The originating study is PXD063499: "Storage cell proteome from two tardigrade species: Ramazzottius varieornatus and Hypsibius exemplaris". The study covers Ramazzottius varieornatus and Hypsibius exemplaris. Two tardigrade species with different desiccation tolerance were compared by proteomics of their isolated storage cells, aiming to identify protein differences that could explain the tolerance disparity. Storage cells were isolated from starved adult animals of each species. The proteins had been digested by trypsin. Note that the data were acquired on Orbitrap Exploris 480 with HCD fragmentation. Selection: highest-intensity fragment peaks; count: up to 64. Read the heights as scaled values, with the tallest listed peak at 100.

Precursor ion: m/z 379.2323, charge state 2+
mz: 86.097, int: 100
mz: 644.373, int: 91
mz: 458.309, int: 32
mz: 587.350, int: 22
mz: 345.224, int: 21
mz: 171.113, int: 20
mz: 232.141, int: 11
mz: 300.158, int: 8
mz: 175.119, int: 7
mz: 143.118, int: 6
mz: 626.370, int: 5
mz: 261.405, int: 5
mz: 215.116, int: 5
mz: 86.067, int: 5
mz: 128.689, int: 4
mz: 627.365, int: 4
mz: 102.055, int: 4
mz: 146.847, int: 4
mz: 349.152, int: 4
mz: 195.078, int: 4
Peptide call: LGELLGR, probability 95%
Modifications: none | Precursor error: +0.9 ppm | Explained intensity: 92% | Backbone bonds with an ion: 6 of 6
Matched peaks: 86.10 = imm(L/I), 102.06 = imm(E), 143.12 = a2, 171.11 = b2, 175.12 = y1, 215.12 = y2-NH3, 232.14 = y2, 300.16 = b3, 345.22 = y3, 458.31 = y4, 587.35 = y5, 626.37 = y6-H2O, 644.37 = y6